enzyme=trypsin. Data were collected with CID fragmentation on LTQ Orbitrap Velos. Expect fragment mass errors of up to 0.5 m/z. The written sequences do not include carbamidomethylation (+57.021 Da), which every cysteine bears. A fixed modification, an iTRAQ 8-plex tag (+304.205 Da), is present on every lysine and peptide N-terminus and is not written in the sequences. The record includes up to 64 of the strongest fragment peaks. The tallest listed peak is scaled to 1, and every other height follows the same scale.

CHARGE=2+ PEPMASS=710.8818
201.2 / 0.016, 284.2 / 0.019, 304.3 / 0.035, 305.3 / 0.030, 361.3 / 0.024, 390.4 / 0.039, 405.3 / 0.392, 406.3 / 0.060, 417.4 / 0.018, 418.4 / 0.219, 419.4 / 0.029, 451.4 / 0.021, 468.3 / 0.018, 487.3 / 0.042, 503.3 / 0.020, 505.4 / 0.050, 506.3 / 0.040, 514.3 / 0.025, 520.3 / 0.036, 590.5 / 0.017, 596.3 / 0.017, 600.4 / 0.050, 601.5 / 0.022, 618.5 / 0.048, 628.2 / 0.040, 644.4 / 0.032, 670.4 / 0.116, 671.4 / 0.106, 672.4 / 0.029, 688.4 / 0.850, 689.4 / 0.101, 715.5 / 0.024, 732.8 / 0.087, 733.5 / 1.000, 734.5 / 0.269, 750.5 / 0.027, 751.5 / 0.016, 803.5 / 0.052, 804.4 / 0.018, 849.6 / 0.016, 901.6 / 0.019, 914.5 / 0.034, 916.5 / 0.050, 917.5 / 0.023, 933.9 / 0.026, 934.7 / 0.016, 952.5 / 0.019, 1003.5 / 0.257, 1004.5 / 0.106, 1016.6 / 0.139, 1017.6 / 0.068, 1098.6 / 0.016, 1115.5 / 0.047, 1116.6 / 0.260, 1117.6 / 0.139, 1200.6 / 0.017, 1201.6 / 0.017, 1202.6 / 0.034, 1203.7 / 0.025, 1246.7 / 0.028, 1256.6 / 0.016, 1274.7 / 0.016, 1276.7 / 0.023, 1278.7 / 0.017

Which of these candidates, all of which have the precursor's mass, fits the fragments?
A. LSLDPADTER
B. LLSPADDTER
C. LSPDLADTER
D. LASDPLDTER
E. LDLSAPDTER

Candidate A.

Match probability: 0.99
Matched peaks:
y2	304.3
a1	390.4
y3	405.3
y3 M+1	406.3
b1	418.4
b1 M+1	419.4
b2-H2O	487.3
y4-NH3	503.3
b2	505.4
y4	520.3
a3	590.5
b3-H2O	600.4
b3-H2O M+1	601.5
b3	618.5
y6-H2O	670.4
y6	688.4
y6 M+1	689.4
b4-H2O	715.5
b4	733.5
b4 M+1	734.5
y7	803.5
y7 M+1	804.4
b6	901.6
y8	916.5
y8 M+1	917.5
y9	1003.5
y9 M+1	1004.5
b7	1016.6
b7 M+1	1017.6
b9	1246.7